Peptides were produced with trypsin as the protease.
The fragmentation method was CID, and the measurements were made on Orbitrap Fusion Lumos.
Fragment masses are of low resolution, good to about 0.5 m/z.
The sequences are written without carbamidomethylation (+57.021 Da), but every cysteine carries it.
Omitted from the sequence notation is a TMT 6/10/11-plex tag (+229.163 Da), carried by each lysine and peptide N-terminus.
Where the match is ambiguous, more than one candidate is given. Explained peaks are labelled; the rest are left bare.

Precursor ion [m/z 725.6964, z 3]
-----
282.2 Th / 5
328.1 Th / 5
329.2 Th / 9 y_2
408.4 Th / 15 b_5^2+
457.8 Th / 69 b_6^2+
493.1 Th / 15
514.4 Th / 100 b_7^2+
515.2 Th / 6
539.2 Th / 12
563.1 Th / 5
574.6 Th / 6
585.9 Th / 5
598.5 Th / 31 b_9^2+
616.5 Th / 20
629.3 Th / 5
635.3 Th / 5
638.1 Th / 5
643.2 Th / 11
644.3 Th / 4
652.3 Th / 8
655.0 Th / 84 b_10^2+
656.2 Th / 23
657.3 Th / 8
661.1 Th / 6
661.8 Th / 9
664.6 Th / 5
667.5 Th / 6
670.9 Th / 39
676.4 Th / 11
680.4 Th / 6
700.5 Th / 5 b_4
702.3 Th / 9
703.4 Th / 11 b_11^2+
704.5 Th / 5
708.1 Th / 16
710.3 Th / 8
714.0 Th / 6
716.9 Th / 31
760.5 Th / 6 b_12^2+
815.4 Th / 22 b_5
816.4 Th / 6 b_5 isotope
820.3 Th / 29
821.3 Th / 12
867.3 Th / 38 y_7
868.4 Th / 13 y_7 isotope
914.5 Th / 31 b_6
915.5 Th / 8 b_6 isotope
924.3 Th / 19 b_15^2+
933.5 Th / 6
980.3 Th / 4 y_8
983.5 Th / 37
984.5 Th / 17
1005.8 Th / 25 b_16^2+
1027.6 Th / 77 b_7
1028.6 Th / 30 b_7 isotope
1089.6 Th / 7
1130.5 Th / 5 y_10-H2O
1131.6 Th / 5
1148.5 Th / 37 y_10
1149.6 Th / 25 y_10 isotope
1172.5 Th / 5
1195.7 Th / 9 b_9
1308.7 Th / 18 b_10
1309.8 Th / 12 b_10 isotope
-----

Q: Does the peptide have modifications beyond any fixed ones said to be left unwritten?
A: No, none.

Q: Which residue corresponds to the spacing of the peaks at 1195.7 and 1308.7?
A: Gap 113.0: leucine or isoleucine (L/I), residue mass 113.1.

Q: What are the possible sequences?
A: ENVQDVLPALPNPDDYF (very strong, 99%)

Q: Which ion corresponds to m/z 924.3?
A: mz=924.3; ion=b_15^2+; description=the first 15 residues (ENVQDVLPALPNPDD), charge 2+